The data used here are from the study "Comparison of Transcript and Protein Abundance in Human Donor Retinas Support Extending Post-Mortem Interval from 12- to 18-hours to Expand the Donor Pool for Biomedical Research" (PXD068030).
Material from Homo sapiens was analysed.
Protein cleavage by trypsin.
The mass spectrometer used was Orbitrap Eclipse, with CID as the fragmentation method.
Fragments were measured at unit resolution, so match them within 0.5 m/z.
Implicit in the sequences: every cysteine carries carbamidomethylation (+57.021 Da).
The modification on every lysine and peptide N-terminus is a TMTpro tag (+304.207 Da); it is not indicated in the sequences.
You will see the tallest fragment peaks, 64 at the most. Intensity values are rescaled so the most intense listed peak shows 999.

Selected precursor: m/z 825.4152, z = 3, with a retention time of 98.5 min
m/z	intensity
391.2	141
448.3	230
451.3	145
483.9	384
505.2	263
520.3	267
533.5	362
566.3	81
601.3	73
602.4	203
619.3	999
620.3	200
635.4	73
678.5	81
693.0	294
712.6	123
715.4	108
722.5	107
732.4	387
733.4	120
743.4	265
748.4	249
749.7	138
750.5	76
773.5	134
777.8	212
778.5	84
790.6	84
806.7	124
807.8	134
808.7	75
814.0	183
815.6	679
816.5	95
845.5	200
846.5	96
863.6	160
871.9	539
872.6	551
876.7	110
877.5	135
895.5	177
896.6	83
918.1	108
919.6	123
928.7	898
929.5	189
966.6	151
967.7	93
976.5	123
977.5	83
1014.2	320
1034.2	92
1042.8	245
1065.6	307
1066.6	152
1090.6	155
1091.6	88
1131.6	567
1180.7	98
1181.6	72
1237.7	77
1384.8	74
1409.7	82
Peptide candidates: {"GDSALFAVN[Deamidated]GFNMLINGGSER": "secure, 98%"}
Calculated mass: 2473.2232 Da
Matched intensity: 58%
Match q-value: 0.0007
Source protein: Microtubule-associated protein 1B (MAP1B, P46821)
Location: 270-290
Neutral mass: 2473.224 Da
Matched peaks: b15^2 (928.7); b13^2 (815.6); b14^2 (871.9); y7 (732.4); b7^2 (483.9); b8^2 (533.5); b17^2 (1014.2); b8 (1065.6); b11^2 (693.0); y5 (505.2); b5 (748.4); b18^2 (1042.8); y4 (448.3); y8 (845.5); b6 (895.5); y10 (1090.6); b8 13C (1066.6); b7 (966.6); y3 (391.2); b6-H2O (877.5); y9 (976.5); b15-H2O^2 (919.6); y7 13C (733.4); y7-NH3 (715.4); b9 (1180.7); y8 13C (846.5); b7 13C (967.7); y10 13C (1091.6); y15^2 (790.6); y9 13C (977.5); b6 13C (896.6); y13 (1409.7); b11 (1384.8); b4 (635.4); y6-H2O (601.3); b9 13C (1181.6)